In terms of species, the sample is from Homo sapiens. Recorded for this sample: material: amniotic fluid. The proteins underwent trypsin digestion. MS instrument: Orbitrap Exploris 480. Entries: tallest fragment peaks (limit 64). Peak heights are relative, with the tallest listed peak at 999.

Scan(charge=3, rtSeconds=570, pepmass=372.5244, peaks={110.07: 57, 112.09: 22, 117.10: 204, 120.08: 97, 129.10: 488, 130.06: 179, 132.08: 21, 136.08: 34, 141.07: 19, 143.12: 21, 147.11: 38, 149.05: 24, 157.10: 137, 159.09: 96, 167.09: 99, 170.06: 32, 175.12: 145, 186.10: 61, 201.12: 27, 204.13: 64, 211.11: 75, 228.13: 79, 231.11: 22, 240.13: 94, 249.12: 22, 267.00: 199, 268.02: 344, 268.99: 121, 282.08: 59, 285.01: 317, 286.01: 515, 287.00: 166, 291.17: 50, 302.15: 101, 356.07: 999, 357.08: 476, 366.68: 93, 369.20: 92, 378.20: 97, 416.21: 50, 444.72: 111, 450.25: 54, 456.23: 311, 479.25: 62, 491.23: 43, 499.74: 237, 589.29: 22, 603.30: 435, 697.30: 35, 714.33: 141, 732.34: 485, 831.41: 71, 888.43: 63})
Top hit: VQGVEFSH[+57.0215]R (probable, 90%)
Elemental formula: C48H74N16O15; Error: -0.5 ppm; Intensity explained: 34%; Protein's organism: Homo sapiens; Observed mass: 1114.551 Da
Assignments:
110.07  imm. H
112.09  imm. R-NH3
120.08  imm. F
175.12  y1
211.11  b2-NH3
228.13  b2
302.15  y4++
366.68  y5++
369.20  y2
416.21  y6++
444.72  y7++
456.23  y3
499.74  y8-H2O++
603.30  y4
714.33  y5-H2O
732.34  y5
831.41  y6
888.43  y7